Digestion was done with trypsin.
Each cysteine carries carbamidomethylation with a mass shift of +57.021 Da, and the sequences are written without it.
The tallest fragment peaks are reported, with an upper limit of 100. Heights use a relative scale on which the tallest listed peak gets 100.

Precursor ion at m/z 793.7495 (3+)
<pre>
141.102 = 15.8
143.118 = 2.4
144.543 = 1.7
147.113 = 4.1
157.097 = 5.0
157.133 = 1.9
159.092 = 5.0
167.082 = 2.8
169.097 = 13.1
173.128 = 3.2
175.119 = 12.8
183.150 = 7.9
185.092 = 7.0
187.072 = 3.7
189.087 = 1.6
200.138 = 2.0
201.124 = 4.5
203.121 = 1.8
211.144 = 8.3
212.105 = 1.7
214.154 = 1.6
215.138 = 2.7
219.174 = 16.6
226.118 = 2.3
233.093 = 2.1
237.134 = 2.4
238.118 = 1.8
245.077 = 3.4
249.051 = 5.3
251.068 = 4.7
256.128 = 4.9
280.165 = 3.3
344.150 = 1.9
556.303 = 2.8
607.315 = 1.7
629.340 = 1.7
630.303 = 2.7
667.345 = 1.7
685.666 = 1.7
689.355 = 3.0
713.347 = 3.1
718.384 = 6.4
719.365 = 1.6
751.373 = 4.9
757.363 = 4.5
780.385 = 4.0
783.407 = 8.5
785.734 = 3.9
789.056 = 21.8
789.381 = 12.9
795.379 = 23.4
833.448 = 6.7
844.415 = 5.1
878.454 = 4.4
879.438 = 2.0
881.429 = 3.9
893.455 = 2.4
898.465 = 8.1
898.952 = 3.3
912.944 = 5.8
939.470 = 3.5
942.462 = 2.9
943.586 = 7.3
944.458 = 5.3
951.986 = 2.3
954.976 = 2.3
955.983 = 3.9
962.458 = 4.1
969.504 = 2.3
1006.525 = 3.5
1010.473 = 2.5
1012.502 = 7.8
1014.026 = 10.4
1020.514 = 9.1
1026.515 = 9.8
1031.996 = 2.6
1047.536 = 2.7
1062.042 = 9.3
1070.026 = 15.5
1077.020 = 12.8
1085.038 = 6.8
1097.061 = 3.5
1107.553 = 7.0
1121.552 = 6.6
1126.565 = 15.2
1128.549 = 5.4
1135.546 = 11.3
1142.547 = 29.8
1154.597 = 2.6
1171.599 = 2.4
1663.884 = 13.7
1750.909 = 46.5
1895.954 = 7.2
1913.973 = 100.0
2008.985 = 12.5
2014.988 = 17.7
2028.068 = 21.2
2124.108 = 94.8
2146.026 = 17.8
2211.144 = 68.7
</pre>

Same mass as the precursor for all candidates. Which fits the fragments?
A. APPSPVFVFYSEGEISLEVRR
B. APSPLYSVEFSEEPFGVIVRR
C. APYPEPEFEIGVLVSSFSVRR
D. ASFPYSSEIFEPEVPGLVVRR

Answer: B
b and y ion matches: 7 for A, 14 for B, 4 for C and 2 for D.

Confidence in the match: 99%
Peak labels: y1 +R at 175.119; y8 at 943.586; y12(2+) at 718.384; y14 +VE at 1663.884; y15 +S at 1750.909; y16 +Y at 1913.973; y17(2+) +L at 1014.026; y18 +P at 2124.108; y19 +S at 2211.144; y20(2+) +P at 1154.597; b2 +AP at 169.097; b3 +S at 256.128; b6 +PLY at 629.340; b9 +SVE at 944.458; y16-H2O at 1895.954; y19-H2O(2+) at 1097.061; b3-H2O at 238.118; a2 at 141.102; int(GV) at 157.097; int(PS-H2O) at 167.082; int(PL-CO) at 183.150; int(PS) at 185.092; int(PL) at 211.144; int(PLYSVE) at 689.355